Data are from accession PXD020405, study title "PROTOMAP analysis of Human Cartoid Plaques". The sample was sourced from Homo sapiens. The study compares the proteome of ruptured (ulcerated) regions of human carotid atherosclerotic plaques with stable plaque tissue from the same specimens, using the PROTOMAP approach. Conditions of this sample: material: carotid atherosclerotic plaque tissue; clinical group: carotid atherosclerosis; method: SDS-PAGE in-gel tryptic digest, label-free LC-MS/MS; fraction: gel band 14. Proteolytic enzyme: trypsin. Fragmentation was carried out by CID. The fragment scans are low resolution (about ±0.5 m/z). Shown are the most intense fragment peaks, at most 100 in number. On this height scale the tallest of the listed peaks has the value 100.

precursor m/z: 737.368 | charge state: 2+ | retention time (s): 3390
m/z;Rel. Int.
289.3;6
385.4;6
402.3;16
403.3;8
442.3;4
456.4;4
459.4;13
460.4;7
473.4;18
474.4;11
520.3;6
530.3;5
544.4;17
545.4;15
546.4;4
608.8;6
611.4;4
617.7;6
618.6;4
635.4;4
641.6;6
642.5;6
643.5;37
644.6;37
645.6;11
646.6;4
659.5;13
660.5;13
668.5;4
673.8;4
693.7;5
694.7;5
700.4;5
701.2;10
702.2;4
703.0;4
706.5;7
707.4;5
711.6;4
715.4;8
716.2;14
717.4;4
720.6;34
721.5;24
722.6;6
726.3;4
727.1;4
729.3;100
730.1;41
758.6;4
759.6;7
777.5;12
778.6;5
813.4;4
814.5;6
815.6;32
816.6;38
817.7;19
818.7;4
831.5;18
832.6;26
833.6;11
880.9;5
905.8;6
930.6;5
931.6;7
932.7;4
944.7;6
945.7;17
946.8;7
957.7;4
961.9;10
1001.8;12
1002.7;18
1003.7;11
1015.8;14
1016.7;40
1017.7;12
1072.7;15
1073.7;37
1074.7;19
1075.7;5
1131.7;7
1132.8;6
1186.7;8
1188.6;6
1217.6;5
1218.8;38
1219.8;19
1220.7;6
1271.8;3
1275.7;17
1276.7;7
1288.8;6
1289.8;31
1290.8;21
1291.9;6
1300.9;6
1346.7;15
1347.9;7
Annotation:
* 289.3 = y2
* 402.3 = y3
* 473.4 = y4
* 544.4 = y5
* 643.5 = y6
* 758.6 = y7
* 815.6 = y8
* 944.7 = y9
* 1015.8 = y10
* 1217.6 = y12
* 1288.8 = y13
* 459.4 = b4
* 530.3 = b5
* 659.5 = b6
* 831.5 = b8
* 930.6 = b9
* 1072.7 = b11
* 385.4 = y3-NH3
* 456.4 = y4-NH3
* 442.3 = b4-NH3
* 813.4 = b8-H2O
* 814.5 = b8-NH3
* 729.3 = prec-NH3^2+
Plausible peptides:
1. K[Carbamidomethyl]ASDAEGDVAALNR - 45%
2. [Carbamidomethyl]-KASDAEGDVAALNR - 30%
3. KASD[Carbamidomethyl]AEGDVAALNR - 15%
The doubt is over which residue is modified.